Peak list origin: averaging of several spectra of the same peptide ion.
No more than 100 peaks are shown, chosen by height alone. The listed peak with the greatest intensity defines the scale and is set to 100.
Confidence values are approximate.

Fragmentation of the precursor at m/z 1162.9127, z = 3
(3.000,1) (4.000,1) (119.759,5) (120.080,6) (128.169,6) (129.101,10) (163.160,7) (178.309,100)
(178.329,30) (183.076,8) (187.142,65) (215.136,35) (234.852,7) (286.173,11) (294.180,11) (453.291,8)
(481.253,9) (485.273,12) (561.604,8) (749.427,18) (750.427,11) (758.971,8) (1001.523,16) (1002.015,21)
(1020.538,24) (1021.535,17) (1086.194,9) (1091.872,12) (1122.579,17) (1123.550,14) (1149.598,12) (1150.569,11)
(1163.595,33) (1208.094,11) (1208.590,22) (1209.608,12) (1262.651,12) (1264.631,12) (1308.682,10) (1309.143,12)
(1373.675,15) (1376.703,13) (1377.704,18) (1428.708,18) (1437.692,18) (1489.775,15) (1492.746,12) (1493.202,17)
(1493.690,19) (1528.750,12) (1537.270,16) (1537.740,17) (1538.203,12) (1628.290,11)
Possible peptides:
#1 TIAQAQEESLGDN[+0.9840]KPADDLLNLEGVDRDLAFK | tentative
#2 TIAQAQEESLGDNKPADDLLN[+0.9840]LEGVDRDLAFK | doubtful
The site of the modification is ambiguous.
Interpreted peaks for the leading candidate: a2 187.14, b2 215.14, y9 1020.54, y22++ 1208.59, y27-NH3++ isotope 1493.69, y26-H2O++ 1428.71, y26++ 1437.69, y6 749.43, y12 isotope 1377.70, y20++ 1122.58, y9 isotope 1021.54, y27-NH3++ 1493.20, y28++ 1537.27, y13 1489.78, y12 1376.70, y11 1262.65, y10 1149.60, y28-NH3++ 1528.75, b5 485.27, y27-H2O++ 1492.75, y2 294.18, y30-NH3++ 1628.29, b3 286.17, y6 isotope 750.43, y24++ 1308.68, y1-H2O 129.10, Imm-F 120.08

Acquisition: Sample organism: Escherichia coli. Fragmentation: HCD.